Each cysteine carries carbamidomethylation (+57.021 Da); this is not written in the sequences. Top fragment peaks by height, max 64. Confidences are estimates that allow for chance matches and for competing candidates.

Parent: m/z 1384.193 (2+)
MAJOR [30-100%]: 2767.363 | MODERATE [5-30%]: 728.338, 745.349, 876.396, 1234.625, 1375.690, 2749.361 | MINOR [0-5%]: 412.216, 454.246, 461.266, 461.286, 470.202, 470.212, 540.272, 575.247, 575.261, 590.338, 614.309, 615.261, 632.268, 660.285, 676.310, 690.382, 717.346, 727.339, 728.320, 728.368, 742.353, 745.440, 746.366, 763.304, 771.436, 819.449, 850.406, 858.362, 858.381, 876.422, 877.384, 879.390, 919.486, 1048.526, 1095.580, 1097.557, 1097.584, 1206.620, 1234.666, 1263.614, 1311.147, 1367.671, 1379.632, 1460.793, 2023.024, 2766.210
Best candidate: EINMSGIMPGNYIISVETQTQTVNK (90%)
Calculated monoisotopic mass: 2766.3568 Da | Backbone bonds with an ion: 10 of 24 | Protein match: T9SS C-terminal target domain-containing protein (D1632_17680, A0A3M7L6A9) | Position in protein: 251-275 | Order taken from the database: E1-S5, P9-Y12, S15-V16, T18-Q19, T20-Q21, T22-K25
Assignments: parent = 2767.363 | b8 = 876.396 | b7 = 745.349 | parent-NH3++ = 1375.690 | y11 = 1234.625 | b8-H2O = 858.381 | y18 = 2023.024 | y6 = 690.382 | b6 = 632.268 | b7-NH3 = 728.320 | y9 = 1048.526 | b5 = 575.247 | b7-H2O = 727.339 | y4 = 461.266 | y13 = 1460.793 | b4-H2O = 470.212 | y24-NH3++ = 1311.147 | y8 = 919.486

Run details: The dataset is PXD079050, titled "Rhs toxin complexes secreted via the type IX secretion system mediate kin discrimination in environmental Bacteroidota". The analysed material came from Chryseobacterium nematophagum. The proteins were cleaved with trypsin. MS used: timsTOF HT.